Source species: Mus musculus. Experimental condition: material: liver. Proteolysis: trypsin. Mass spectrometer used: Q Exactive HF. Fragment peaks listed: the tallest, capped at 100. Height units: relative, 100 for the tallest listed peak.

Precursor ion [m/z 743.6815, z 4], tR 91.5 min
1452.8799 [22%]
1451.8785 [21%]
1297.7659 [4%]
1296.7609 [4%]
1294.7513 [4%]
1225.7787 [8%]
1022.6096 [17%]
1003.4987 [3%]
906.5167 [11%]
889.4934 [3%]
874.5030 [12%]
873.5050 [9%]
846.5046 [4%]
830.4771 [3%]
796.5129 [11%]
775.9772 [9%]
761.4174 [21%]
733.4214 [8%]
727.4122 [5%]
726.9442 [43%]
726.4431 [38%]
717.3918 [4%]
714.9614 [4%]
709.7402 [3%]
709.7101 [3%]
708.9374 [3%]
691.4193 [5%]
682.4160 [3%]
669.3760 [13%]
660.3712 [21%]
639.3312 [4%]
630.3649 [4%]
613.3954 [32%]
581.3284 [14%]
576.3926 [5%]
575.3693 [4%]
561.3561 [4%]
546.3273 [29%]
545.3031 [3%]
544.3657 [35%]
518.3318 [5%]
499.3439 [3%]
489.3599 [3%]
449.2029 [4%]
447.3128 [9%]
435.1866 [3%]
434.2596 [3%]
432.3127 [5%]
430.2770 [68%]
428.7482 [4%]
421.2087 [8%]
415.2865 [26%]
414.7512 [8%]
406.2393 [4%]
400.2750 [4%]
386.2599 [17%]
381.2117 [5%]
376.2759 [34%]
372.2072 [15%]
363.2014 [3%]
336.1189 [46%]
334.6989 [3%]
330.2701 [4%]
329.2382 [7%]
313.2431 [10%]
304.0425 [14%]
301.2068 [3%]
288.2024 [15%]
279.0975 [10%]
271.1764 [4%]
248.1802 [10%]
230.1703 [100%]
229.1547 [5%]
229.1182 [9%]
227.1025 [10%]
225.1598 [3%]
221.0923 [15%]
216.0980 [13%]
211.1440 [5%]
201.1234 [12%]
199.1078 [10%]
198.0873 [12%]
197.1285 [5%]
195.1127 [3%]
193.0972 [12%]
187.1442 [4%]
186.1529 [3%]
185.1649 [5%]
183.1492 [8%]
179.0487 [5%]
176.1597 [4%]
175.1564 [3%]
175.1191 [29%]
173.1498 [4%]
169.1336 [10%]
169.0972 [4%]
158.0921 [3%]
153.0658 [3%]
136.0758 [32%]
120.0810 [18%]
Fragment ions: 230.1703 is whole tag | 430.2770 is y4 | 336.1189 is internal-GYD | 726.9442 is y11++ isotope | 726.4431 is y11++ | 613.3954 is y9++ | 136.0758 is imm(Y) | 175.1191 is y1 | 546.3273 is b3 | 415.2865 is b2 | 1452.8799 is y11 isotope | 761.4174 is b5 | 660.3712 is b4 | 1451.8785 is y11 | 288.2024 is y2 | 372.2072 is b5-H2O++ | 874.5030 is b6 | 796.5129 is internal-PK[TMT6plex]IID | 775.9772 is y12++ | 733.4214 is a5 | 1225.7787 is y9 | 381.2117 is b5++ | 518.3318 is a3 | 271.1764 is y2-NH3 | 449.2029 is internal-GYDL | 330.2701 is a1 | 846.5046 is a6 | 428.7482 is b6-H2O++ | 158.0921 is y1-NH3 | 435.1866 is internal-VGYD | 545.3031 is y5
Top candidate: K[TMT6plex]GMNTLVGYDLVPEPK[TMT6plex]IIDAALR
Probability correct: 90%
Runners-up: [TMT6plex]-KGMNTLVGYDLVPEPK[TMT6plex]IIDAALR (prob. 5%)
PTMs: a TMT 6/10/11-plex tag on K1 and a TMT 6/10/11-plex tag on K16 | Chemical formula: C129[13C]8H229N31[15N]2O37S | Calculated mass: 2970.6982 Da | Backbone bonds with an ion: 12 of 22 | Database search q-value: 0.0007 | Protein: Cytochrome c oxidase subunit 5A, mitochondrial (Cox5a, P12787) | Neutral mass: 2970.697 Da | Residues whose order the peaks leave open: K1-G2, V7-L11, P13-E14, P15-I18